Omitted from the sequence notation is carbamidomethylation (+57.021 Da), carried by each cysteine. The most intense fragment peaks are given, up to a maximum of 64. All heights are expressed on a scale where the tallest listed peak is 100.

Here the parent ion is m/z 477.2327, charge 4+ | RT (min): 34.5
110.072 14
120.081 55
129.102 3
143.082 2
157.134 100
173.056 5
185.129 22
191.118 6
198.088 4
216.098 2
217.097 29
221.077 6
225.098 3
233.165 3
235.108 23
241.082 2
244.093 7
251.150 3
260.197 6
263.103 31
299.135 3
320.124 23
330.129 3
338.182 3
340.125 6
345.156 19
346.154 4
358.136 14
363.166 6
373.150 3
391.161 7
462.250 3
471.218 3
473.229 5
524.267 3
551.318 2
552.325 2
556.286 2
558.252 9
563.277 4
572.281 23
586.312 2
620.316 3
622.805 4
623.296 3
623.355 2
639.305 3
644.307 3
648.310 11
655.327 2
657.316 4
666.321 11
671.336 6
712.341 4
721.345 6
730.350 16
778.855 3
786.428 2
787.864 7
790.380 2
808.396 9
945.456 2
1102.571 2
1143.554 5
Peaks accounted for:
221.077  y2
358.136  y3
471.218  y4
558.252  y5
671.336  y6
808.396  y7
945.456  y8
473.229  y8(2+)
1143.554  y10
572.281  y10(2+)
622.805  y11(2+)
666.321  y12(2+)
730.350  y14(2+)
787.864  y15(2+)
185.129  b2
340.125  y3-H2O
790.380  y7-H2O
563.277  y10-H2O(2+)
657.316  y12-H2O(2+)
721.345  y14-H2O(2+)
778.855  y15-H2O(2+)
644.307  b7-H2O
157.134  a2
173.056  internal DG
198.088  internal GAS-H2O
216.098  internal GAS
225.098  internal HS
235.108  internal FD-CO
244.093  internal DGA
251.150  internal HL
263.103  internal FD
320.124  internal FDG
338.182  internal HLS
391.161  internal FDGA
586.312  internal PTHHL
110.072  immonium H
120.081  immonium F
What it could be:
  AIFDGASTPTHHLSLHSD, confident, 99%
Modifications: none | Chemical formula: C83H124N24O28 | Precursor error: +0.0 ppm | Share of listed intensity explained: 77% | Cleavages seen: 13 of 17 | Protein's organism: Homo sapiens | Precursor neutral mass: 1904.902 Da

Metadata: Sample organism: Homo sapiens. Frag. method: HCD.